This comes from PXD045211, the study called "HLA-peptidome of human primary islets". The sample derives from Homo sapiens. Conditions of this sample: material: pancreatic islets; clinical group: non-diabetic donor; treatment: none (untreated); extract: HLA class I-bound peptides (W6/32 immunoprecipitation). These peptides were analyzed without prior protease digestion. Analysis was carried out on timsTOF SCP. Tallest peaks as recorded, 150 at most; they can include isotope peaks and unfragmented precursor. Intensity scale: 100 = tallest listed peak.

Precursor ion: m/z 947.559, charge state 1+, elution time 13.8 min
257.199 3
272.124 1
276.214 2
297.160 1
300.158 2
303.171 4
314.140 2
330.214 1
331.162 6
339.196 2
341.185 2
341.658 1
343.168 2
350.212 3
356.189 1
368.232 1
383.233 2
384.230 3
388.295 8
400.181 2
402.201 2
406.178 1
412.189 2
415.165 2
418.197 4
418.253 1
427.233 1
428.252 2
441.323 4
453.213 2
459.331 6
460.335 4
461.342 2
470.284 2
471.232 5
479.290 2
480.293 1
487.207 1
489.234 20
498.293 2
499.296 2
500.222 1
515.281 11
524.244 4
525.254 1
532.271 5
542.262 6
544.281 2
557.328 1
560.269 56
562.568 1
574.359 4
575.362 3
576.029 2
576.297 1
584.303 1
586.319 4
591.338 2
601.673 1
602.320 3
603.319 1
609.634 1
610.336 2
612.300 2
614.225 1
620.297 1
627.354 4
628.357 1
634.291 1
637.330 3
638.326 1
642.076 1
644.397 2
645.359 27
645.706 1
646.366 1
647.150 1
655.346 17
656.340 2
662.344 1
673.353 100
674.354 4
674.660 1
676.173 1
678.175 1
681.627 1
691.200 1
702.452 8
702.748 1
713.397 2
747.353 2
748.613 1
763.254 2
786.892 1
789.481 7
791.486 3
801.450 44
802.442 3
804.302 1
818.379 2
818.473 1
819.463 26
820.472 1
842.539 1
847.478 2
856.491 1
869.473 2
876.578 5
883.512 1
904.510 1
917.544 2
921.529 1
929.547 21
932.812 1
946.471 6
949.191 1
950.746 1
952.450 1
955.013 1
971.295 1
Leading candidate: ASSKDAIKK
Match probability: 0.99
Chemical formula: C40H74N12O14; Monoisotopic mass: 946.5447 Da; Explained intensity: 68%; Backbone bonds with an ion: 7 of 8; Residues whose order the peaks leave open: A1-S2
Fragment ions: 257.199 = y2-H2O | 300.158 = DAI internal | 303.171 = SSK internal | 331.162 = SKD internal | 356.189 = b4-H2O | 388.295 = y3 | 402.201 = SKDA internal | 418.197 = SSKD internal | 428.252 = KDAI internal | 441.323 = y4-H2O | 459.331 = y4 | 460.335 = y4 iso1 | 461.342 = y4 iso2 | 489.234 = b5 | 532.271 = a6 | 542.262 = b6-H2O | 557.328 = y5-NH3 | 560.269 = b6 | 574.359 = y5 | 645.359 = a7 | 646.366 = a7 iso1 | 655.346 = b7-H2O | 656.340 = b7-H2O iso1 | 673.353 = b7 | 674.354 = b7 iso1 | 702.452 = y6 | 789.481 = y7 | 801.450 = b8 | 802.442 = b8 iso1 | 929.547 = precursor-H2O